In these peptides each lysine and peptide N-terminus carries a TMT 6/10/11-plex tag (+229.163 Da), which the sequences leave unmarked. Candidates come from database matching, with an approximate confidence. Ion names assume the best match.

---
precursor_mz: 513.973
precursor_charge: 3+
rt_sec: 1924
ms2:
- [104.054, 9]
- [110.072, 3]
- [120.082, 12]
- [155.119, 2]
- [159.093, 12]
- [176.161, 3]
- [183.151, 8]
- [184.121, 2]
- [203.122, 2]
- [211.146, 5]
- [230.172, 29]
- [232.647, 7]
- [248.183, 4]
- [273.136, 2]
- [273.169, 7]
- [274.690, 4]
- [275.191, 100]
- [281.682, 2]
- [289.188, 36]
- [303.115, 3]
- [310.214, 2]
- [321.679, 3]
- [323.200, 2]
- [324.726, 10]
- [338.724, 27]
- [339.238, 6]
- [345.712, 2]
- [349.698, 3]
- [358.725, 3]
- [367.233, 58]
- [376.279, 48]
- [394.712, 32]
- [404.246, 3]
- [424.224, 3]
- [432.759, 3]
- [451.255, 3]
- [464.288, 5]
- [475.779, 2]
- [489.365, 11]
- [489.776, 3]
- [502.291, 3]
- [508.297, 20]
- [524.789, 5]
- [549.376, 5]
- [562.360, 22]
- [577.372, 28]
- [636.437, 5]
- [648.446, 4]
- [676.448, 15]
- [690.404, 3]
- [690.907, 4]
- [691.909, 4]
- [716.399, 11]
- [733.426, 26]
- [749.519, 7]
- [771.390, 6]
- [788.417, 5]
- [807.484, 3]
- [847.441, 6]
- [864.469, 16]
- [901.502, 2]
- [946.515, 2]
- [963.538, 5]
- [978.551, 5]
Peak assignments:
376.279,y1+ +K
562.360,y2+ +W
281.682,y2++
733.426,y4+ +GN
864.469,y5+ +M
963.538,y6+ +V
367.233,b1+ +H
184.121,b1++
464.288,b2+ +P
232.647,b2++
577.372,b3+ +L
289.188,b3++
676.448,b4+ +V
338.724,b4++
807.484,b5+ +M
404.246,b5++
432.759,b6++ +G
978.551,b7+ +N
489.776,b7++
273.169,y2-NH3++
716.399,y4-NH3+
847.441,y5-NH3+
424.224,y5-NH3++
946.515,y6-NH3+
339.238,a1+
549.376,a3+
648.446,a4+
508.297,parent-NH3+++
183.151,int PL-CO
211.146,int PL
303.115,int MGN
310.214,int PLV
104.054,imm(M)
110.072,imm(H)
159.093,imm(W)
230.172,whole tag
Leading candidate: HPLVMGNWK
Confidence: 0.99
Modified residues: only the fixed ones | Formula: C66[13C]8H116N16[15N]2O15S | Matched intensity: 65% | Backbone bonds with an ion: 8 of 8 | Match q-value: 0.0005 | Observed mass: 1538.897 Da

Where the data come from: A single TMT-labelled proteomics run of an Erwinia sample, apparently testing acquisition settings (Top10 HCD, isolation width 2, stepped collision energy 45, 60 min gradient). TMT-labelled peptides; LC-MS/MS with Top10 HCD, isolation window 2, stepped collision energy 45, 60 min gradient. Cleaved with trypsin. Acquired with HCD fragmentation.